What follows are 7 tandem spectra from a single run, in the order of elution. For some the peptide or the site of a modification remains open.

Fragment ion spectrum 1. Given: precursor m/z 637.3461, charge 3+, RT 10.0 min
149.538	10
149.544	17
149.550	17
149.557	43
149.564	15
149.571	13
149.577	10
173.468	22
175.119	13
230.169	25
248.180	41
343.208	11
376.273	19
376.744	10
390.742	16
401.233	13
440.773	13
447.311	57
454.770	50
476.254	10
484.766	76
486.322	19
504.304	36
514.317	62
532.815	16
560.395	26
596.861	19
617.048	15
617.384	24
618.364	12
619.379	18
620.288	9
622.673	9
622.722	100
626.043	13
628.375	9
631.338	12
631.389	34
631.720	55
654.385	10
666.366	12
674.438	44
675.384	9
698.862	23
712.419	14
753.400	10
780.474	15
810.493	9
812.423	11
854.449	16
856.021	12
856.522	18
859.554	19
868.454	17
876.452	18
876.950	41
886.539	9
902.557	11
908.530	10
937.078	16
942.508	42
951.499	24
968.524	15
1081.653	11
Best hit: [TMT6plex]-GNIPTTEPTSPSRPAR [0.90]
Calculated mass: 1909.0220 Da
Mass error: -2.9 ppm
Share of listed intensity explained: 30%
From protein: N-acetyltransferase-like protein (CTHT_0064840, G0SG30)
Location: 60-75
Measured neutral mass: 1909.016 Da
Stretches of unproven order: P4-T5, T6-E7, P8-R13, P14-A15
Interpreted peaks: y9++ (484.766); b3 (514.317); b7 (942.508); cleaved tag (230.169); y9-NH3 (951.499); y13++ (698.862); a3 (486.322); b15++ (868.454); y8-NH3 (854.449); y9 (968.524); b5 (712.419); y1 (175.119); b2 (401.233); y6-NH3 (666.366); prec-H2O+++ (631.338); y15++ (812.423); y3 (343.208); y7-NH3 (753.400); y9-NH3++ (476.254)

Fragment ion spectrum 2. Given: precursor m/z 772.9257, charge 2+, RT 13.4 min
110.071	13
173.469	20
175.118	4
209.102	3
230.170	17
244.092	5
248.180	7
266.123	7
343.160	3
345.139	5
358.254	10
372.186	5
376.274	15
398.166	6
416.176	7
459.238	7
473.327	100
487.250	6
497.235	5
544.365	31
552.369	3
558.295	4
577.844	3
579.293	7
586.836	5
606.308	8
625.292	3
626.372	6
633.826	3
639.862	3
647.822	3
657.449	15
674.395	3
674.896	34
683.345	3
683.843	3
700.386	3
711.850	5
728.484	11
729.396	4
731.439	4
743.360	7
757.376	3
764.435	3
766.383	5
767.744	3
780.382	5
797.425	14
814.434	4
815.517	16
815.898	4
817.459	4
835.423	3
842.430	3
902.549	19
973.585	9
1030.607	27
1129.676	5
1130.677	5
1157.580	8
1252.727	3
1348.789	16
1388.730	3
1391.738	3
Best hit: ATGGEVGASSALAPK[TMT6plex] [0.99]
Calculated mass: 1543.8409 Da
Mass error: -2.6 ppm
Share of listed intensity explained: 52%
From protein: 60S ribosomal protein L12-like protein (CTHT_0066380, G0SGH8)
Location: 17-31
Measured neutral mass: 1543.837 Da
Stretches of unproven order: A1-E5
Interpreted peaks: y2 (473.327); y3 (544.365); y9 (1030.607); y7 (902.549); cleaved tag (230.170); y6 (815.517); y4 (657.449); y1 (376.274); y5 (728.484); y8 (973.585); b5 (416.176); b5-H2O (398.166); internal-TGGE (345.139); b6-H2O (497.235); y10 isotope (1130.677); y10 (1129.676); internal-GGE (244.092); internal-GGEV (343.160); b8-H2O (625.292)

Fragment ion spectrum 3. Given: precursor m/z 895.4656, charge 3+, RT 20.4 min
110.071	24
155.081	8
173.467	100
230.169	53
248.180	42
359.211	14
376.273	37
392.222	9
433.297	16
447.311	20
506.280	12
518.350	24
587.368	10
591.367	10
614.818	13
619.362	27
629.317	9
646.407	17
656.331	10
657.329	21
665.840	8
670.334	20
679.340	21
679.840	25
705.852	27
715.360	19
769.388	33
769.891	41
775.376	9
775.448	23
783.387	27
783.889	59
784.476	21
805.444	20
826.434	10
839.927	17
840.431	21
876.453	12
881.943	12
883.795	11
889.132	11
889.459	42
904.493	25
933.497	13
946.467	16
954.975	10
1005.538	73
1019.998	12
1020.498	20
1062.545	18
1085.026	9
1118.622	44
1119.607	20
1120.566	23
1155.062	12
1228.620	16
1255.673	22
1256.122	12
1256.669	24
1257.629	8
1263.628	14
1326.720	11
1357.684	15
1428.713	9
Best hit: [TMT6plex]-EFLWQEGHTAHLTEEQAAK[TMT6plex] selected as M+1 [0.99]
Calculated mass: 2682.3808 Da
Share of listed intensity explained: 61%
From protein: proline--tRNA ligase (CTHT_0036140, G0S7A3)
Location: 191-209
Measured neutral mass: 2683.375 Da (M+1 peak)
Stretches of unproven order: G7-T9
Interpreted peaks: y7 (1005.538); b11++ isotope (783.889); cleaved tag (230.169); y8 (1118.622); prec-NH3+++ (889.459); y1 (376.273); b11++ (783.387); b10-H2O++ (705.852); b3 (619.362); y6 (904.493); b9++ isotope (679.840); immonium H (110.071); y9 isotope (1256.669); y3 (518.350); y5 (775.448); y9 (1255.673); b12++ isotope (840.431); b9++ (679.340); b4 (805.444); y2 (447.311); b9-H2O++ (670.334); b6 (1062.545); y4 (646.407); b12++ (839.927); b14-NH3++ (946.467); b9 (1357.684); b1 (359.211); b5 (933.497); b2 (506.280); b13-NH3++ (881.943); prec-H2O+++ (889.132); y10 (1326.720); b14++ (954.975); a3 (591.367); b10 (1428.713)

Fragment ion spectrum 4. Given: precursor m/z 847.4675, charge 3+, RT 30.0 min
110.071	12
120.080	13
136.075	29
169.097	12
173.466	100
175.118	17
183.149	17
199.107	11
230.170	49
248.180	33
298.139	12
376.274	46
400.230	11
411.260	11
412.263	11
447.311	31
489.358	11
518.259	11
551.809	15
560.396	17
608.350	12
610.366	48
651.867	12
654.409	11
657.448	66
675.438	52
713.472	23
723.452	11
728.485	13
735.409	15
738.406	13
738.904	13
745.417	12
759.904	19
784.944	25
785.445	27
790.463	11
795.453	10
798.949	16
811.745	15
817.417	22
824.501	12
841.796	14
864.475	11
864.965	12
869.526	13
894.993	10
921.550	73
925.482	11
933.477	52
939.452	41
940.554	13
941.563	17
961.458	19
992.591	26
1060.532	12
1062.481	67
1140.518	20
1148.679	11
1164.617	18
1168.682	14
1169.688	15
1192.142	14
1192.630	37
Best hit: [TMT6plex]-TESDEVVK[TMT6plex]EFQN[Deamidated]WIK[TMT6plex] [0.35]
Measured neutral mass: 2539.381 Da
Interpreted peaks: y3 (675.438); b12++ (933.477); cleaved tag (230.170); y1 (376.274); prec-NH3+++ (841.796); b9++ isotope (738.904); immonium F (120.080); b9++ (738.406); y2 (489.358); y4 (790.463)

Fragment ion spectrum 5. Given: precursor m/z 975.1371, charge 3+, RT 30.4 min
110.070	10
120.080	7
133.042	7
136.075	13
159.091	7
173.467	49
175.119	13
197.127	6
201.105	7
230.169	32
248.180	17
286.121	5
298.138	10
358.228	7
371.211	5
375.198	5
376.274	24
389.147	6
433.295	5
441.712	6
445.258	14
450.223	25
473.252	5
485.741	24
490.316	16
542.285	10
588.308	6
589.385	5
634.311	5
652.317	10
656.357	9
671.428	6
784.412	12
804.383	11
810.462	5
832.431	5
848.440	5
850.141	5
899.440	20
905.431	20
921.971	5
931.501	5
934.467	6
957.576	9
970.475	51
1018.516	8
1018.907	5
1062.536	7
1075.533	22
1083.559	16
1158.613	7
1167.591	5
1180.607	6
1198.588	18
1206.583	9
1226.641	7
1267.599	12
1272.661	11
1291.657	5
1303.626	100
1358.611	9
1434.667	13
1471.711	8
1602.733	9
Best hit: [TMT6plex]-QSPNQDALDC[Carbamidomethyl]LM[Oxidation]PMGLTSENVAER selected as M+2 [0.90]
Calculated mass: 2920.3568 Da
Share of listed intensity explained: 52%
From protein: acetyl-CoA C-acyltransferase (CTHT_0045020, G0S994)
Location: 154-177
Measured neutral mass: 2922.389 Da (M+2 peak)
Stretches of unproven order: P3-N4, S18-E19, N20-V21, A22-E23
Interpreted peaks: y12 (1303.626); b7 (970.475); cleaved tag (230.169); y10 (1075.533); y8 (905.431); b6 (899.440); b9 (1198.588); b8 (1083.559); b2 (445.258); y1 (175.119); b5 (784.412); y7 (804.383); y12++ (652.317); b10 (1358.611); y11 (1206.583); b4 (656.357); b11 (1471.711); y9 (1018.516); immonium C(cam) (133.042); b1 (358.228); y5 (588.308); internal-LDC[Carbamidomethyl] (389.147); internal-PMG (286.121); y3 (375.198)

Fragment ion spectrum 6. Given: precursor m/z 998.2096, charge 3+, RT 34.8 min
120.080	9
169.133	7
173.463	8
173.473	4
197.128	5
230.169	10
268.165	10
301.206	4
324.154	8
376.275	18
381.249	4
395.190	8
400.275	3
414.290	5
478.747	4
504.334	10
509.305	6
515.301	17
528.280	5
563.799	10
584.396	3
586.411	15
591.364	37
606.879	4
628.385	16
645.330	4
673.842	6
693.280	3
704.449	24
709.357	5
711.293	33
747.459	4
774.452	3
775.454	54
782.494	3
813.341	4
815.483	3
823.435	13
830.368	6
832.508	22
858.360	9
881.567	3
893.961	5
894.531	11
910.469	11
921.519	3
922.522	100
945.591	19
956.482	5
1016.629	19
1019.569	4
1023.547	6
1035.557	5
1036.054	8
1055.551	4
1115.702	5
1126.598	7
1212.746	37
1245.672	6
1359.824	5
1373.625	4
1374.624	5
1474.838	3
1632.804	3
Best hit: [TMT6plex]-AVDIFFPPEASNDFPVALQISQK[TMT6plex] selected as M+1 [0.98]
Calculated mass: 2990.6159 Da
Share of listed intensity explained: 72%
From protein: Clathrin heavy chain (CTHT_0072960, G0SHQ1)
Location: 251-273
Measured neutral mass: 2991.607 Da (M+1 peak)
Stretches of unproven order: P8-E9, A10-N12
Interpreted peaks: b6 (922.522); b5 (775.454); y9 (1212.746); y3 (591.364); y4 (704.449); y5 (832.508); y6 (945.591); y7 (1016.629); y1 (376.275); b3 (515.301); b4 (628.385); a6 (894.531); y2 (504.334); internal-PVA (268.165); cleaved tag (230.169); immonium F (120.080); y17++ isotope (1036.054); internal-PPE (324.154); internal-PPEA (395.190); internal-PV-CO (169.133); b9 (1245.672); internal-PVALQ (509.305); internal-PV (197.128); y17++ (1035.557); y10 (1359.824); y8 (1115.702); internal-PVAL (381.249); y9++ (606.879); a5 (747.459); b1 (301.206); b7 (1019.569); y5-NH3 (815.483); b13 (1632.804); y11 (1474.838); b2 (400.275)

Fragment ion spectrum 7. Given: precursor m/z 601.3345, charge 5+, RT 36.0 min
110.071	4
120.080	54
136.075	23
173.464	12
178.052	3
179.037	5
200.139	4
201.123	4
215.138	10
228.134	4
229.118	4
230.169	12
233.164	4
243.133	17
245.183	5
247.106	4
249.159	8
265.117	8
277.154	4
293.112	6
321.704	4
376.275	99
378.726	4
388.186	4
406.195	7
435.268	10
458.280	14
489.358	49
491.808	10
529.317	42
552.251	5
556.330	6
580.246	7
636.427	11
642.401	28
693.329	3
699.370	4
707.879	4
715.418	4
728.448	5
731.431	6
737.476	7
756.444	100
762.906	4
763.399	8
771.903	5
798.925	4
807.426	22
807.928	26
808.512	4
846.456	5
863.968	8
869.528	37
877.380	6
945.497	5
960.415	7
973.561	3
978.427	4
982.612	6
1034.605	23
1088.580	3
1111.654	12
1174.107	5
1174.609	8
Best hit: [TMT6plex]-IDAINILEYLAQQDHPEATFLK[TMT6plex] selected as M+2 [0.99]
Calculated mass: 2999.6374 Da
Share of listed intensity explained: 85%
From protein: Chitin synthase-like protein (CTHT_0049020, G0SB61)
Location: 170-191
Measured neutral mass: 3001.636 Da (M+2 peak)
Stretches of unproven order: I1-D2, Q13-H15, P16-E17
Interpreted peaks: b5 (756.444); y1 (376.275); immonium F (120.080); y2 (489.358); b3 (529.317); b6 (869.528); b4 (642.401); y12++ isotope (807.928); y7 (1034.605); immonium Y (136.075); y12++ (807.426); internal-LE (243.133); b2 (458.280); b8 (1111.654); cleaved tag (230.169); y3 (636.427); internal-LE-CO (215.138); y13++ (863.968); b19-NH3++ (1174.609); internal-EY-CO (265.117); internal-YL-CO (249.159); y11-NH3++ (763.399); internal-LEY (406.195); y4 (737.476); b7 (982.612); internal-EY (293.112); y11++ (771.903); y2++ (245.183); b19-H2O++ (1174.107); y14++ (945.497); a5 (728.448); y5 (808.512); y10++ (707.879); internal-IN-CO (200.139); internal-IN (228.134); y10-NH3++ (699.370); y11-H2O++ (762.906); internal-YL (277.154); internal-LEY-H2O (388.186); immonium H (110.071)

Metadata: Species of origin: Thermochaetoides thermophila. Conditions of this sample: strain: CGMCC 3.17990; material: mycelium; medium: CCM medium; time: 3 days growth; temperature: 30, 50 and 55 °C mixed in one TMT set; fraction: 10. Proteolysis: trypsin. These are HCD spectra acquired on Q Exactive Plus.